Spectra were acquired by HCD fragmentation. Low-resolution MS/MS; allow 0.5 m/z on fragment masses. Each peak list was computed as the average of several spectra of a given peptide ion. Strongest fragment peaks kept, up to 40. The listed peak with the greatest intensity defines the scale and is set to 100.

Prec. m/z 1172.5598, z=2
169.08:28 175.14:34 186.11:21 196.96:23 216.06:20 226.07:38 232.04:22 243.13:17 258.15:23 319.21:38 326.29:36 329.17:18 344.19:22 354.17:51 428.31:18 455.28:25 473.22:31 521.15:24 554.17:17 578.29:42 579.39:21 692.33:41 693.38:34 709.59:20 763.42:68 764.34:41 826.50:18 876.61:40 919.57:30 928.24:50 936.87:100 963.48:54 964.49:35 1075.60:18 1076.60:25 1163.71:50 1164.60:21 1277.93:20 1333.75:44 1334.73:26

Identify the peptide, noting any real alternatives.
NTQEPQQGQGLSLSLANGSDSGR
Estimated confidence: very high
Not ruled out: none in contention

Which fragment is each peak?
y19(2+) at 936.87 | y8 at 763.42 | y10 at 963.48 | y14 at 1333.75 | y6 at 578.29 | y8 isotope at 764.34 | y7 at 692.33 | y9 at 876.61 | y3 at 319.21 | y10 isotope at 964.49 | y1 at 175.14 | b4 at 473.22 | y14 isotope at 1334.73 | y11 at 1076.60 | b4-H2O at 455.28 | y5 at 521.15 | y2 at 232.04 | b3 at 344.19 | y6 isotope at 579.39 | b2 at 216.06 | b7 at 826.50

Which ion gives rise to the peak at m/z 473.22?
The m/z 473.22 peak is b4, meaning the first 4 residues (NTQE), charge 1+.

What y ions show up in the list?
y1, y2, y3, y5, y6, y7, y8, y9, y10, y11, y14 and y19.

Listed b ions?
b2, b3, b4 and b7.

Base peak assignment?
The signal at m/z 936.87 is annotated y19(2+): the last 19 residues (PQQGQGLSLSLANGSDSGR), charge 2+.